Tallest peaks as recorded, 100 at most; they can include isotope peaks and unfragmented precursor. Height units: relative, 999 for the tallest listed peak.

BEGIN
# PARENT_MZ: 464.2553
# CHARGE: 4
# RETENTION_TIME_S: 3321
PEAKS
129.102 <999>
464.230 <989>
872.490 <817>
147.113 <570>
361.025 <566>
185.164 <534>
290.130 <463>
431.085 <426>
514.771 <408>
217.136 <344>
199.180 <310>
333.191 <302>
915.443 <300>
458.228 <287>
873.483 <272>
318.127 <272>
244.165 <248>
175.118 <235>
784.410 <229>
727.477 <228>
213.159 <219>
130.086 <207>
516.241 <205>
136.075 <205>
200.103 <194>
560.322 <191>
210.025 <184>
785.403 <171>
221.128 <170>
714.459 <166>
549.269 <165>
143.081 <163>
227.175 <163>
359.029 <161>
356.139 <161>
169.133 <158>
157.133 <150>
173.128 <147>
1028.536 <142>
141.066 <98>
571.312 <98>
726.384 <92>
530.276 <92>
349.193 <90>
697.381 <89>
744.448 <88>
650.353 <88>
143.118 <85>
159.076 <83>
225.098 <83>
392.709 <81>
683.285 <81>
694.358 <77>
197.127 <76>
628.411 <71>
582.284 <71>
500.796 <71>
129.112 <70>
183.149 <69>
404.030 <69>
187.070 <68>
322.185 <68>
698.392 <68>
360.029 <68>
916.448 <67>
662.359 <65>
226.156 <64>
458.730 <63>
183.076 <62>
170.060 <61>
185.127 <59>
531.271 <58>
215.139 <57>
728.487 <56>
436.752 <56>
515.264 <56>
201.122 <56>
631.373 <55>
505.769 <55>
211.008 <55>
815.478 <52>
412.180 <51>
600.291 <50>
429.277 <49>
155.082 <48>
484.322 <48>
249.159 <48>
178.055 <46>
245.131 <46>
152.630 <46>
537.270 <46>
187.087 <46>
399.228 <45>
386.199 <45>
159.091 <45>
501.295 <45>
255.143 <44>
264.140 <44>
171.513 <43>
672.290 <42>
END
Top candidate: VLADGGSLIIMSHMGKPK
Match probability: 0.99
Cleavages seen: 12 of 17; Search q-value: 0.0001
Fragment matches:
m/z 129.102: y1-18
m/z 130.086: y1-17
m/z 147.113: y1
m/z 185.164: a2
m/z 213.159: b2
m/z 226.156: y2-18
m/z 244.165: y2
m/z 349.193: y6^2
m/z 356.139: int. MSH
m/z 392.709: y7^2
m/z 399.228: b4
m/z 429.277: y4
m/z 458.228: y8^2
m/z 458.730: y8^2 M+1
m/z 505.769: y9-18^2
m/z 514.771: y9^2
m/z 560.322: y5
m/z 571.312: y10^2
m/z 582.284: b7-18
m/z 600.291: b7
m/z 662.359: y12-18^2
m/z 697.381: y6
m/z 784.410: y7
m/z 915.443: y8
m/z 916.448: y8 M+1
m/z 1028.536: y9

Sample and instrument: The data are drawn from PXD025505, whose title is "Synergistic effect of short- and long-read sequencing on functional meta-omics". The study compares short-read, long-read and hybrid metagenomic assemblies for gene and protein prediction. For one human fecal sample from a healthy volunteer, metatranscriptomic and metaproteomic data were used to check the metagenome-based protein predictions. The single metaproteomic run is searched against the predicted protein databases. The sample: organism: human gut metagenome; material: feces; clinical group: healthy; extract: protein fraction from sequential DNA/RNA/protein extraction, in-gel tryptic digest. Peptides were produced with trypsin as the protease. Run on Q Exactive HF.